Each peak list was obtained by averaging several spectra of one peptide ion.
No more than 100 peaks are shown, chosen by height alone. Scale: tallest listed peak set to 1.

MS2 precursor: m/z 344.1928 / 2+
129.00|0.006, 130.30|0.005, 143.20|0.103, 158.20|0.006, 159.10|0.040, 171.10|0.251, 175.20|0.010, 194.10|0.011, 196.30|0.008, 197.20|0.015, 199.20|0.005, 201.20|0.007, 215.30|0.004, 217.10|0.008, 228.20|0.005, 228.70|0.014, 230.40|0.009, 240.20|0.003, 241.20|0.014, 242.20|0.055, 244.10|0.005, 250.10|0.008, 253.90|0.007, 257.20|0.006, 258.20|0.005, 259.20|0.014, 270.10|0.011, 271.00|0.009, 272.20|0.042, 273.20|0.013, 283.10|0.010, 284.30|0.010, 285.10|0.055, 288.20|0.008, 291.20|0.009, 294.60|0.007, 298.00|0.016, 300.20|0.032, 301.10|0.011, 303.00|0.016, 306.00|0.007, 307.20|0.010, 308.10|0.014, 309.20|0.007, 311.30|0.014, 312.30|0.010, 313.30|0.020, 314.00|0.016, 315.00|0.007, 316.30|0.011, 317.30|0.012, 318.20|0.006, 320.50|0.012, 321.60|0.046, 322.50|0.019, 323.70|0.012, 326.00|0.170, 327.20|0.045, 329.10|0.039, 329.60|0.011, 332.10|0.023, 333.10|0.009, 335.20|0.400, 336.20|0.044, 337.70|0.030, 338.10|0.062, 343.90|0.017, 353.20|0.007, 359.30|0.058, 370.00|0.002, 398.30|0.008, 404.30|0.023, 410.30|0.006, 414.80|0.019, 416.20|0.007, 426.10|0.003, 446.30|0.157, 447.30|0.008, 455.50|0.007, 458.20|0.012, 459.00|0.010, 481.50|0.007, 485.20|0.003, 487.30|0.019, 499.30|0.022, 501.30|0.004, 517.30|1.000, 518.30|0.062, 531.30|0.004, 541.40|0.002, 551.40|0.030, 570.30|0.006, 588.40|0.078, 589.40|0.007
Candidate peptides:
1. VAASSPR - near certain
Molecular formula: C28H50N10O10
Bond coverage: 5 of 6
Assignments: 143.20 is a2 | 171.10 is b2 | 242.20 is b3 | 272.20 is y2 | 329.10 is b4 | 335.20 is p-H2O(2+) | 359.30 is y3 | 446.30 is y4 | 447.30 is y4 isotope | 499.30 is y5-H2O | 517.30 is y5 | 518.30 is y5 isotope | 588.40 is y6 | 589.40 is y6 isotope

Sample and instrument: Taxonomy: Schizosaccharomyces pombe. The spectra were recorded with CID fragmentation. Fragment masses are of low resolution, good to about 0.5 m/z.